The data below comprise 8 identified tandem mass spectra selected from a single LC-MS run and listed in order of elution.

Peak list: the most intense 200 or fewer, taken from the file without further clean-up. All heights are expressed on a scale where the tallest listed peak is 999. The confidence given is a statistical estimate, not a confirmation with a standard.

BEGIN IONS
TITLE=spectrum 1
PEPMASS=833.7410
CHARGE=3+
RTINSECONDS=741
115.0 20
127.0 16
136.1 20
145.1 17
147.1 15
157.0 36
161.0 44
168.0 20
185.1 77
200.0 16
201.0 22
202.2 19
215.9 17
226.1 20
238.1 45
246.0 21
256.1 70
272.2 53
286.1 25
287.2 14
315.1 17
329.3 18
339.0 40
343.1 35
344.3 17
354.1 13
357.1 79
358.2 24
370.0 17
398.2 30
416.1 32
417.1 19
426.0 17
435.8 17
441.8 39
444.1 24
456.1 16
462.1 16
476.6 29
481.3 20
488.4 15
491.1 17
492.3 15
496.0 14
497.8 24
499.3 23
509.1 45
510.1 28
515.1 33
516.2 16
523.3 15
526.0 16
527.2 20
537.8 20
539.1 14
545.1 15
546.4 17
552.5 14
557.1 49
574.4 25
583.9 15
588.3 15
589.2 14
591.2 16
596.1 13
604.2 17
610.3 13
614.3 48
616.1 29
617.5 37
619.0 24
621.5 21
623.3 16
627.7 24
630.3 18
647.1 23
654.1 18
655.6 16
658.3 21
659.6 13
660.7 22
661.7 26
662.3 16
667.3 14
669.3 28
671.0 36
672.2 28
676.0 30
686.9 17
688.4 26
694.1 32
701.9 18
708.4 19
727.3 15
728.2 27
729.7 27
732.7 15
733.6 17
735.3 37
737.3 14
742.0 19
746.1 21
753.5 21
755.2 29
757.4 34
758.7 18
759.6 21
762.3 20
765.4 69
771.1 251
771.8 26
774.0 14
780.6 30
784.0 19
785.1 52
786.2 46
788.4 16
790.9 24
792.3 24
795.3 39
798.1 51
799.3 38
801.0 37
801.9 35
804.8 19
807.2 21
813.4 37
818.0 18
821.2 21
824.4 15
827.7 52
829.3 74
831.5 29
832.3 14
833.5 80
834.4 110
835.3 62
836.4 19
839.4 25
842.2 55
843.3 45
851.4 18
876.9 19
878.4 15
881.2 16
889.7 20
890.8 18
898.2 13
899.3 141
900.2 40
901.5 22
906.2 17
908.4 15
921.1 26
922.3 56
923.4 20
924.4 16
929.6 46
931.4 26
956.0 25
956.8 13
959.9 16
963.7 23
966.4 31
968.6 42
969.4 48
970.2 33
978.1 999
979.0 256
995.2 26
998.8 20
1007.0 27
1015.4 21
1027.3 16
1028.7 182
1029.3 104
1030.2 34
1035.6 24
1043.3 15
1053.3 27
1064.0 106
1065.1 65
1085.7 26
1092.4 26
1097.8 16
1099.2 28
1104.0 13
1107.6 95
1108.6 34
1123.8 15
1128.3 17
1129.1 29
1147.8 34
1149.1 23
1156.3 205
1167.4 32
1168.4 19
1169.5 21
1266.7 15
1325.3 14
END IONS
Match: STPSATPTSRPPSGSQEGSATATAPR (near certain)
Elemental formula: C101H167N33O41; Explained intensity: 23%; Order not shown by the fragments: S1-T2, A5-T6, P7-E17, G18-T23, P25-R26
Identified fragments: 272.2 = y(2); 343.1 = y(3); 831.5 = y(9); 978.1 = y(20)²⁺; 1064.0 = y(22)²⁺; 1107.6 = y(23)²⁺; 1156.3 = y(24)²⁺; 286.1 = b(3); 1028.7 = b(22)²⁺ or y(21)²⁺

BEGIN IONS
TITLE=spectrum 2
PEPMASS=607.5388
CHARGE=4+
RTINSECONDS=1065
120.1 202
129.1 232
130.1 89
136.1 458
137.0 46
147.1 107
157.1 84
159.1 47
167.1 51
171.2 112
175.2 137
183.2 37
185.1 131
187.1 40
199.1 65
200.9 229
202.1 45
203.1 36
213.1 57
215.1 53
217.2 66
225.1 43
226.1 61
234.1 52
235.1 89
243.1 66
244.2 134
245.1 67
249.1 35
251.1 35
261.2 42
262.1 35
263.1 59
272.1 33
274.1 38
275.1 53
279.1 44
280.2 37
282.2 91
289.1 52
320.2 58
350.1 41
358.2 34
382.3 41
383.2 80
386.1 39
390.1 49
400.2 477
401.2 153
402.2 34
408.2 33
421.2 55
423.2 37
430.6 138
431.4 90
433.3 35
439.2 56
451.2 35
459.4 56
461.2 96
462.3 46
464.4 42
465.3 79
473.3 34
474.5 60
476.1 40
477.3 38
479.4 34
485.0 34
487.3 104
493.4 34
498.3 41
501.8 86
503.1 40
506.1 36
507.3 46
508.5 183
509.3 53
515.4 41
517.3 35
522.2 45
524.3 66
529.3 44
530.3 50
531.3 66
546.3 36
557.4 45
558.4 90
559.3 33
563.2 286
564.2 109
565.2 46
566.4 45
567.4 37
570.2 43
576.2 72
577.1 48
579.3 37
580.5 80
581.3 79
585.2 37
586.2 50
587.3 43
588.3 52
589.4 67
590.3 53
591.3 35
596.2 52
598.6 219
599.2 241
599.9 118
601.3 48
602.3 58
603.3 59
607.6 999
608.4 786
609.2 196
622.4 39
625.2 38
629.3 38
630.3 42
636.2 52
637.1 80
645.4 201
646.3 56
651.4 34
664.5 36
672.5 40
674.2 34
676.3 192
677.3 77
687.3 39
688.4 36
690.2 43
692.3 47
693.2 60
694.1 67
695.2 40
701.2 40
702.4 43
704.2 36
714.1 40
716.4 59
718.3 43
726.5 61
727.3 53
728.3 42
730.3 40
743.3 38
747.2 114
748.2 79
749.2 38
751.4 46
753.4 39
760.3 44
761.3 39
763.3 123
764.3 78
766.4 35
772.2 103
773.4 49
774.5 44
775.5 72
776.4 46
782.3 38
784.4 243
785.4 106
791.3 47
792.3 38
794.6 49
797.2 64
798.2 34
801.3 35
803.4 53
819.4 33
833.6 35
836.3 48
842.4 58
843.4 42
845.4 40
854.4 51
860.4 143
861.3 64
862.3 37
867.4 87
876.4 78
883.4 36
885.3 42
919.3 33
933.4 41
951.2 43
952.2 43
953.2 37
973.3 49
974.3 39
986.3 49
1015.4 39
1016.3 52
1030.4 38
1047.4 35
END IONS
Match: KKESNSEDELEYDPSLYPQR (near certain)
Elemental formula: C104H159N27O40; Explained intensity: 21%; Order not shown by the fragments: N5-E7, D8-E9, L10-E11, Y12-D13, P18-R20
Identified fragments: 400.2 = y(3); 563.2 = y(4); 676.3 = y(5); 763.3 = y(6); 860.4 = y(7); 129.1 = b(2)²⁺; 386.1 = b(3); 473.3 = b(4); 803.4 = b(7); 1047.4 = b(9); 645.4 = b(11)²⁺; 784.4 = b(13)²⁺; 876.4 = b(15)²⁺; 1030.4 = b(9)-NH3; 358.2 = a(3); 430.6 = b(11)³⁺ or y(7)²⁺; 136.1 = imm Y; 401.2 = y(3) isotope; 564.2 = y(4) isotope; 677.3 = y(5) isotope; 764.3 = y(6) isotope; 861.3 = y(7) isotope

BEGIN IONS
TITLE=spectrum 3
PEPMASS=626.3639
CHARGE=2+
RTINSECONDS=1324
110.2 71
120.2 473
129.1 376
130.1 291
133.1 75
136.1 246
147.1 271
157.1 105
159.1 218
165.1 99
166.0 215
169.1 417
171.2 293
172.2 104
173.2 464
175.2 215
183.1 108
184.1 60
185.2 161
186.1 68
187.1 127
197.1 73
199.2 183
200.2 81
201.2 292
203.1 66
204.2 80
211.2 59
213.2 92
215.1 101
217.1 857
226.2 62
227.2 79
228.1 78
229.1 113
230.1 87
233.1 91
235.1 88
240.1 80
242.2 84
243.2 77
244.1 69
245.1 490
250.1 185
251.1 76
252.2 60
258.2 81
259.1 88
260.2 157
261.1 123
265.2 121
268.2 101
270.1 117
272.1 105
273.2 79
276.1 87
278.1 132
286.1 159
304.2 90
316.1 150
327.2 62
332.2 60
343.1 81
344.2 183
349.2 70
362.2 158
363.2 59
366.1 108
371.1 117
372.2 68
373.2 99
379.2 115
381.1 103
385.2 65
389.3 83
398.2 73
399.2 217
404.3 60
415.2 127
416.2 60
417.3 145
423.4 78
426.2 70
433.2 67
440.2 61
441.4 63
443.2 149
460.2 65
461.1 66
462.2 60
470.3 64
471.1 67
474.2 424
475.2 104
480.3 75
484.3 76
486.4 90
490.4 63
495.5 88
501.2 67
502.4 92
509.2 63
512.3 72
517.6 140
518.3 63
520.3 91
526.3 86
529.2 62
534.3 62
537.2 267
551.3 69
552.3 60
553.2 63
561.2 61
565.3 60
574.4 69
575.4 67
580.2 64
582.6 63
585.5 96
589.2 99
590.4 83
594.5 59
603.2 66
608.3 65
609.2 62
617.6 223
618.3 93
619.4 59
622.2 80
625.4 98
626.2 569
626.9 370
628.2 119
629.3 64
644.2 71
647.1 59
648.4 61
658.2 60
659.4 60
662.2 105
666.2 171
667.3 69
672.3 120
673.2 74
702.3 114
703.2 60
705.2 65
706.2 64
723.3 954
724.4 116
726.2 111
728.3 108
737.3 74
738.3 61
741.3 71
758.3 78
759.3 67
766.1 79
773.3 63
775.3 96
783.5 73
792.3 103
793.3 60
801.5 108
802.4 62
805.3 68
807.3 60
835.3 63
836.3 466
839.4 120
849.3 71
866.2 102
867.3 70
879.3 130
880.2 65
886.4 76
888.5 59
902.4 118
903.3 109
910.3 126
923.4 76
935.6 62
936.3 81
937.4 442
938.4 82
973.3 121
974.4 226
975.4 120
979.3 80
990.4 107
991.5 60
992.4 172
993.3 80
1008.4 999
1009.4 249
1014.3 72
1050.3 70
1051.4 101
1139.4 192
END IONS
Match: SLQNHWLLLK (very likely)
Elemental formula: C59H94N16O14; Explained intensity: 12%; Order not shown by the fragments: S1-L2, Q3-N4
Identified fragments: 147.1 = y(1); 260.2 = y(2); 373.2 = y(3); 486.4 = y(4); 672.3 = y(5); 201.2 = b(2); 443.2 = b(4); 580.2 = b(5); 992.4 = b(8); 129.1 = y(1)-H2O; 242.2 = y(2)-H2O; 183.1 = b(2)-H2O; 426.2 = b(4)-NH3; 173.2 = a(2); 415.2 = a(4); 617.6 = prec-H2O²⁺; 159.1 = imm W; 993.3 = b(8) isotope

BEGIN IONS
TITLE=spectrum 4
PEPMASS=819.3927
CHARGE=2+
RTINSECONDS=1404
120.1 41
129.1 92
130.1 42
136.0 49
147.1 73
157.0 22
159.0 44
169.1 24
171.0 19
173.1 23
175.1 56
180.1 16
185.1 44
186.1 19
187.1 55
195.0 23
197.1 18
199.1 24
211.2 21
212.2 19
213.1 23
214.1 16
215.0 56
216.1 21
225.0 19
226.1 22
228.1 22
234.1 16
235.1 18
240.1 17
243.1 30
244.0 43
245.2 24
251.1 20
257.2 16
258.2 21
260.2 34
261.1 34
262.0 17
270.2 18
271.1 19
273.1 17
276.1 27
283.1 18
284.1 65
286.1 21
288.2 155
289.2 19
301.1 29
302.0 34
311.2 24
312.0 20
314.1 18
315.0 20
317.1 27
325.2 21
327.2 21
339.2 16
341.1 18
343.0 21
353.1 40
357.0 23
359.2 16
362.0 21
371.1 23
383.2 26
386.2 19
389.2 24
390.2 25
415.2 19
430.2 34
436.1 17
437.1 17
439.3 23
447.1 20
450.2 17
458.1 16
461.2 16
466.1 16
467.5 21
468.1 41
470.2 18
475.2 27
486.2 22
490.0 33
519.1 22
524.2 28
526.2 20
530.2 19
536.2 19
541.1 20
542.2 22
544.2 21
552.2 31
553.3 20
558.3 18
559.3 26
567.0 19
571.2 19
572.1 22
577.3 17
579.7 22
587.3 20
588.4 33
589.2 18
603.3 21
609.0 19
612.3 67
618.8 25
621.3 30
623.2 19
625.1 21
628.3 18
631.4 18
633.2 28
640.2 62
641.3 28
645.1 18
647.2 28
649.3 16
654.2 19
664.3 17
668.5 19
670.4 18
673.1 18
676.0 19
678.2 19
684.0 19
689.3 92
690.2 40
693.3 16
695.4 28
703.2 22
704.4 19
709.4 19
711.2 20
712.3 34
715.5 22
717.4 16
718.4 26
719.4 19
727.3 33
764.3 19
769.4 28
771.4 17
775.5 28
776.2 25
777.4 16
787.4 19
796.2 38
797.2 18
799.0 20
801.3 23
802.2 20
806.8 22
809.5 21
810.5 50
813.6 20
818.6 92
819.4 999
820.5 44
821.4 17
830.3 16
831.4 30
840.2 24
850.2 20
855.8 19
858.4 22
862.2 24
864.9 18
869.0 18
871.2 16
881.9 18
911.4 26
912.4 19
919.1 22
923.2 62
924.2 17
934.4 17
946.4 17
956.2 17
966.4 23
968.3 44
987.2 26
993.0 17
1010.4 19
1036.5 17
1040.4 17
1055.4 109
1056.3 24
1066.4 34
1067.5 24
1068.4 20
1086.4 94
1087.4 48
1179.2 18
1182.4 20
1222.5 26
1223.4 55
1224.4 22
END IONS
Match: TLSLHYFEEDDIR (near certain)
Elemental formula: C73H108N18O25; Explained intensity: 16%; Order not shown by the fragments: T1-L2, E9-D11
Identified fragments: 175.1 = y(1); 288.2 = y(2); 647.2 = y(5); 776.2 = y(6); 923.2 = y(7); 1086.4 = y(8); 1223.4 = y(9); 612.3 = y(9)²⁺; 215.0 = b(2); 302.0 = b(3); 415.2 = b(4); 552.2 = b(5); 157.0 = y(1)-H2O; 284.1 = b(3)-H2O; 187.1 = a(2); 524.2 = a(5); 810.5 = prec-H2O²⁺; 136.0 = imm Y; 924.2 = y(7) isotope; 1087.4 = y(8) isotope; 1224.4 = y(9) isotope

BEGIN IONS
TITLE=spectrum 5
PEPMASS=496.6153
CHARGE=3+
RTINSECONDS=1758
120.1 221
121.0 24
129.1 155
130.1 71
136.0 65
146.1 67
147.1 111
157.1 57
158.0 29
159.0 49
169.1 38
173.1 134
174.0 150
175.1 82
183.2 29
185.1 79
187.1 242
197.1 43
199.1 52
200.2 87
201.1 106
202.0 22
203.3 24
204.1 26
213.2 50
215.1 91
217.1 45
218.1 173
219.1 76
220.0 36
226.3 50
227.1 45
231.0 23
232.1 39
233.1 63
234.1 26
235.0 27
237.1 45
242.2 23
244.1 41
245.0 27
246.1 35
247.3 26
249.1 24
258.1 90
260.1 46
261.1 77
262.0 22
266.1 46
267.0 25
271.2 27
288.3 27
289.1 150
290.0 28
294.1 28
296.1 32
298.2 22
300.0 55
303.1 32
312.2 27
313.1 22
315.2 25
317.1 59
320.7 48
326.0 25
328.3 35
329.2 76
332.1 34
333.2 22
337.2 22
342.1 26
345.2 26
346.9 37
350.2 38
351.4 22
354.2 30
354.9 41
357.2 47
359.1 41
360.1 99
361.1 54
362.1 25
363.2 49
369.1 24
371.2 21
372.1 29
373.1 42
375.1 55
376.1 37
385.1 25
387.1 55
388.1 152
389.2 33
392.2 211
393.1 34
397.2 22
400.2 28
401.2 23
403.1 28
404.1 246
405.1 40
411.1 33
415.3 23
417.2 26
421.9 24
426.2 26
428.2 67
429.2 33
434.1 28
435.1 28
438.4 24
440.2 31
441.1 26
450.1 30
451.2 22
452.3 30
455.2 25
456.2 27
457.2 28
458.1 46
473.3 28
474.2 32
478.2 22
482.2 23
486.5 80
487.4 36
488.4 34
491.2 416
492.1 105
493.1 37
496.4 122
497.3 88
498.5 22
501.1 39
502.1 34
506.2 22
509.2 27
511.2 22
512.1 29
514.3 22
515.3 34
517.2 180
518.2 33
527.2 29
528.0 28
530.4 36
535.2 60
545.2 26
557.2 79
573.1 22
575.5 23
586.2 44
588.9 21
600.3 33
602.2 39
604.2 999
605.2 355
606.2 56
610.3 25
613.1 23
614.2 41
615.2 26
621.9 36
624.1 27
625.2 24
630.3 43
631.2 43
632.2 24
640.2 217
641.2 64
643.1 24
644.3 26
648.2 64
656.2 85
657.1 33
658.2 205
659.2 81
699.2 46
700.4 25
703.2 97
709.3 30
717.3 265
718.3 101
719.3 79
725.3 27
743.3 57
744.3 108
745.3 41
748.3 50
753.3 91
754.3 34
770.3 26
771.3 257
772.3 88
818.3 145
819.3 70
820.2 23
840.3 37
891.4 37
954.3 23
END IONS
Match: KDAIETLLSLGEAK (near certain)
Elemental formula: C65H114N16O23; Explained intensity: 33%; Order not shown by the fragments: K1-I4
Identified fragments: 147.1 = y(1); 218.1 = y(2); 174.0 = y(3)²⁺; 404.1 = y(4); 517.2 = y(5); 604.2 = y(6); 717.3 = y(7); 428.2 = b(4); 215.1 = b(4)²⁺; 557.2 = b(5); 658.2 = b(6); 771.3 = b(7); 486.5 = b(9)²⁺; 129.1 = y(1)-H2O; 640.2 = b(6)-H2O; 753.3 = b(7)-H2O; 405.1 = y(4) isotope; 518.2 = y(5) isotope; 605.2 = y(6) isotope; 659.2 = b(6) isotope; 718.3 = y(7) isotope; 772.3 = b(7) isotope

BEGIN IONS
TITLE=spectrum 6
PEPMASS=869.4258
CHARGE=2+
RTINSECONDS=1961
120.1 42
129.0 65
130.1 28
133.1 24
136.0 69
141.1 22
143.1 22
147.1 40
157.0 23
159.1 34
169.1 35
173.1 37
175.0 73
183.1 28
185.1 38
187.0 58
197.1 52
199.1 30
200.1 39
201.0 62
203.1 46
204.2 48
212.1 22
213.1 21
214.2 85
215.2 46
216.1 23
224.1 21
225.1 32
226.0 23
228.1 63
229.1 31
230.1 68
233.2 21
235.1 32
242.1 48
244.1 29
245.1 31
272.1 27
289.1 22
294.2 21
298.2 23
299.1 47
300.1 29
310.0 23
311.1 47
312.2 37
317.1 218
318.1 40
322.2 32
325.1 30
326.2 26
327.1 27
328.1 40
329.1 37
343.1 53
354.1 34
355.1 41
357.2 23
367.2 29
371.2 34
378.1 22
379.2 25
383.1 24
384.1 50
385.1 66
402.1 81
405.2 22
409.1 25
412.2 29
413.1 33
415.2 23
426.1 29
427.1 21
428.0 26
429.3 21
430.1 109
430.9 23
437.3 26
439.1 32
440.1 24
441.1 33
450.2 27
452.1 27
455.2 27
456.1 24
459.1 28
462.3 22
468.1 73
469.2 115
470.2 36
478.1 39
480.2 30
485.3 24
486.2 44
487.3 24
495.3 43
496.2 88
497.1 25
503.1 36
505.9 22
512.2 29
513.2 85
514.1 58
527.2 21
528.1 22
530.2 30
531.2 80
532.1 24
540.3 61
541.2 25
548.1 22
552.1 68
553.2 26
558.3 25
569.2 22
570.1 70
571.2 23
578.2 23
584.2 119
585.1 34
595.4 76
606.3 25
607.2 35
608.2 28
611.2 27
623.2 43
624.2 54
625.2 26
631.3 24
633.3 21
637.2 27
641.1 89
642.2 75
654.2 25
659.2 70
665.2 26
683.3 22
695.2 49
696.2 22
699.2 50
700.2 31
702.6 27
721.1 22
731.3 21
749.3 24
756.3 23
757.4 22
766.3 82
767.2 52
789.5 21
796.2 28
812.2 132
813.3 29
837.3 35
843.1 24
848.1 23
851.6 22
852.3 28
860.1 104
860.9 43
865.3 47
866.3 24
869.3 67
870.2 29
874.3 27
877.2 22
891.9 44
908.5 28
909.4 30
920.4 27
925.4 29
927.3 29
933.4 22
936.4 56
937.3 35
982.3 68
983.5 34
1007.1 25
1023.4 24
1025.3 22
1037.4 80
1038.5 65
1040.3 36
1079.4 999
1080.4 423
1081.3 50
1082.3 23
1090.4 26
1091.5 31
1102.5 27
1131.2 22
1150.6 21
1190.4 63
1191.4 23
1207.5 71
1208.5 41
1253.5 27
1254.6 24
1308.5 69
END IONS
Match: SDNLTQPGIIDDFFR (near certain)
Elemental formula: C77H116N20O26; Explained intensity: 33%; Order not shown by the fragments: S1-N3, F14-R15
Identified fragments: 322.2 = y(2); 469.2 = y(3); 584.2 = y(4); 699.2 = y(5); 812.2 = y(6); 925.4 = y(7); 1079.4 = y(9); 1207.5 = y(10); 317.1 = b(3); 430.1 = b(4); 531.2 = b(5); 659.2 = b(6); 756.3 = b(7); 413.1 = b(4)-NH3; 513.2 = b(5)-H2O; 641.1 = b(6)-H2O; 402.1 = a(4); 503.1 = a(5); 860.1 = prec-H2O²⁺; 120.1 = imm F; 470.2 = y(3) isotope; 532.1 = b(5) isotope; 585.1 = y(4) isotope; 1080.4 = y(9) isotope; 1208.5 = y(10) isotope

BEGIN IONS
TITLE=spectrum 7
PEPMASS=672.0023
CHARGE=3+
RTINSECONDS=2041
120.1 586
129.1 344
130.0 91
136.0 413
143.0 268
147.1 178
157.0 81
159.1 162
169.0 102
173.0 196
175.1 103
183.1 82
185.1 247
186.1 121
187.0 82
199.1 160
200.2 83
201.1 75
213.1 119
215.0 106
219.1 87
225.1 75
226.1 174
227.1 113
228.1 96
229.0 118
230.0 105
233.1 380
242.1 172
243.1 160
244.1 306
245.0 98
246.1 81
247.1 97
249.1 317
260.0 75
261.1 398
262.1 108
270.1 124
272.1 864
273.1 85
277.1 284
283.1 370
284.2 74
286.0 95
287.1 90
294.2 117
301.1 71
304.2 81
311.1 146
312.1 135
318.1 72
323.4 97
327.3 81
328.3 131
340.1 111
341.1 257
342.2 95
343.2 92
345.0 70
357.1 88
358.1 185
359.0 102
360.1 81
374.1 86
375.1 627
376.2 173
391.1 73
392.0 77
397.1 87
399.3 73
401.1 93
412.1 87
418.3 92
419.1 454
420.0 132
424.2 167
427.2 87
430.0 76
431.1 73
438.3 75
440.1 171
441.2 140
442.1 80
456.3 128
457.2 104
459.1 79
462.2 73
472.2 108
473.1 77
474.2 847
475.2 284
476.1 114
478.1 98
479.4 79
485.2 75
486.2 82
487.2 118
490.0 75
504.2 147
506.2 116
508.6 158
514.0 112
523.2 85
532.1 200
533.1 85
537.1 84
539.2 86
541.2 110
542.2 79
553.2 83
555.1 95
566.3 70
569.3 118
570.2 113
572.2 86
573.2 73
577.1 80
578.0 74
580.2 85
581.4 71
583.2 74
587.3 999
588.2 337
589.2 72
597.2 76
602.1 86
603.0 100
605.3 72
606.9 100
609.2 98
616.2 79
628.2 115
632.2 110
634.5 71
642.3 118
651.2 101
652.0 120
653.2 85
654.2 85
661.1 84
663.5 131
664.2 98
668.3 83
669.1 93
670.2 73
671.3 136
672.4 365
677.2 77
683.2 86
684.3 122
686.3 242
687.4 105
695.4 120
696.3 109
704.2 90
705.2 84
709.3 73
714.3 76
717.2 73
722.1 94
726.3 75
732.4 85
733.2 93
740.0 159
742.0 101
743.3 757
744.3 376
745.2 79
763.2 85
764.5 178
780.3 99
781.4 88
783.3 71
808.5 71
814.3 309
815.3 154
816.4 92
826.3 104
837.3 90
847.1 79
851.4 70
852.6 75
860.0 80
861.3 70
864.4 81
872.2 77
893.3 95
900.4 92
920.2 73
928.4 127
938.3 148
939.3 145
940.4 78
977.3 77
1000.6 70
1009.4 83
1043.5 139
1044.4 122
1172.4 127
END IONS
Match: DGVFIYFEDNAGVIVNNK (very likely); or DGVFLYFEDNAGVIVNNK (long shot)
Mass alone cannot separate the I and L versions.
Elemental formula: C92H136N22O29; Explained intensity: 37%; Order not shown by the fragments: D1-G2, Y6-E8, N17-K18
Identified fragments, taking the likeliest candidate: 261.1 = y(2); 375.1 = y(3); 474.2 = y(4); 587.3 = y(5); 686.3 = y(6); 743.3 = y(7); 814.3 = y(8); 928.4 = y(9); 1043.5 = y(10); 742.0 = y(13)²⁺; 173.0 = b(2); 272.1 = b(3); 419.1 = b(4); 532.1 = b(5); 714.3 = b(13)²⁺; 129.1 = y(1)-H2O; 357.1 = y(3)-H2O; 358.1 = y(3)-NH3; 569.3 = y(5)-H2O; 668.3 = y(6)-H2O; 726.3 = y(7)-NH3; 401.1 = b(4)-H2O; 244.1 = a(3); 391.1 = a(4); 120.1 = imm F; 136.0 = imm Y; 376.2 = y(3) isotope; 420.0 = b(4) isotope; 475.2 = y(4) isotope; 533.1 = b(5) isotope; 588.2 = y(5) isotope; 687.4 = y(6) isotope; 744.3 = y(7) isotope; 815.3 = y(8) isotope

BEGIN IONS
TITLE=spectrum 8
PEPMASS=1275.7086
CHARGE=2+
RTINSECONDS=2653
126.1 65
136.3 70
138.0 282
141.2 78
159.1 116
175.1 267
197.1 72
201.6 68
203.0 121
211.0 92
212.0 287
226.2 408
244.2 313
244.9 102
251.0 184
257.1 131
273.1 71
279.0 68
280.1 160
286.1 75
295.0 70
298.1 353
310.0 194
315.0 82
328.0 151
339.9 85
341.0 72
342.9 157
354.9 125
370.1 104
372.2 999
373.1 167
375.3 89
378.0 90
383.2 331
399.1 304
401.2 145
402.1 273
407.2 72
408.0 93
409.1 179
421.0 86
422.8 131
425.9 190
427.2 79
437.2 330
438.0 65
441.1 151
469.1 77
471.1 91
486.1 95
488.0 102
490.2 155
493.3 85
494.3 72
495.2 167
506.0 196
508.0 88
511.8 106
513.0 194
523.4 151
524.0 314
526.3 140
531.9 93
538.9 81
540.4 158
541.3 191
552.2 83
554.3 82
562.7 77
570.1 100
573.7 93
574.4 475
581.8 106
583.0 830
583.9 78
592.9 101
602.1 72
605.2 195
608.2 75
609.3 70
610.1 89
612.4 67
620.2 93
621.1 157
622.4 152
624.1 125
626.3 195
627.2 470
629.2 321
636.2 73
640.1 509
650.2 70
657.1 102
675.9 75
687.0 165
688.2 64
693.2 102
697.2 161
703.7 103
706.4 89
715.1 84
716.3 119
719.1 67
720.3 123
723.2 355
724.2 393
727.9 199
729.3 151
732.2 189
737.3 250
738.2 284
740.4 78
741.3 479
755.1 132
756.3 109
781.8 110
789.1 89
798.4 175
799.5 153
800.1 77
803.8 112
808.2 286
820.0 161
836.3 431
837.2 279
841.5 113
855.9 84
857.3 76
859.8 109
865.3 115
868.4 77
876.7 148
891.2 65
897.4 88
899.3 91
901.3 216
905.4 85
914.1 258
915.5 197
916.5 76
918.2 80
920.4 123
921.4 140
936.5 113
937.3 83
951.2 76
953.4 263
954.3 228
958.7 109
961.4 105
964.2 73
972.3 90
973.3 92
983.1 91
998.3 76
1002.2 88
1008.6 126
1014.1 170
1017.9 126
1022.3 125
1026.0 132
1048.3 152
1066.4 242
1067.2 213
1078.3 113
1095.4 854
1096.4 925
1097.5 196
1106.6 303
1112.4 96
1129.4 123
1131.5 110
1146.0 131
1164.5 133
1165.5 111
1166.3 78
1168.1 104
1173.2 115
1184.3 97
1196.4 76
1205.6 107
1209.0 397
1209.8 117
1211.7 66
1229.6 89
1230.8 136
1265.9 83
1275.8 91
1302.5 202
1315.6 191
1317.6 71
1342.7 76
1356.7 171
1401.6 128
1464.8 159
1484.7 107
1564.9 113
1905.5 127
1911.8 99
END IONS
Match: NPETVVTLVLEFLPSLPTEVPQK (very likely)
Elemental formula: C118H192N26O36; Explained intensity: 16%; Order not shown by the fragments: N1-P2, E3-V5, L8-V9, E11-F12, S15-L16, P17-E19, P21-K23
Identified fragments: 372.2 = y(3); 471.1 = y(4); 798.4 = y(7); 998.3 = y(9); 1095.4 = y(10); 1484.7 = y(13); 212.0 = b(2); 541.3 = b(5); 640.1 = b(6); 741.3 = b(7); 953.4 = b(9); 1066.4 = b(10); 1342.7 = b(12); 257.1 = y(2)-H2O; 724.2 = b(7)-NH3; 936.5 = b(9)-NH3; 612.4 = a(6); 373.1 = y(3) isotope; 937.3 = b(9)-NH3 isotope

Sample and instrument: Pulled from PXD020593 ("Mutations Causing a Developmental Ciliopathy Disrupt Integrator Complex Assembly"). The study's record names Drosophila melanogaster and Homo sapiens. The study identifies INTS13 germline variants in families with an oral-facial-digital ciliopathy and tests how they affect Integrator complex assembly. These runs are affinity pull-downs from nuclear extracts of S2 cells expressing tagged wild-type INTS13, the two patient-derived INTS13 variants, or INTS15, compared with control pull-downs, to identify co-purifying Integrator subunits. Sample conditions: strain: S2. The protein sample was treated with trypsin for digestion. Note that the instrument was Orbitrap Fusion. Expect fragment mass errors of up to 0.5 m/z.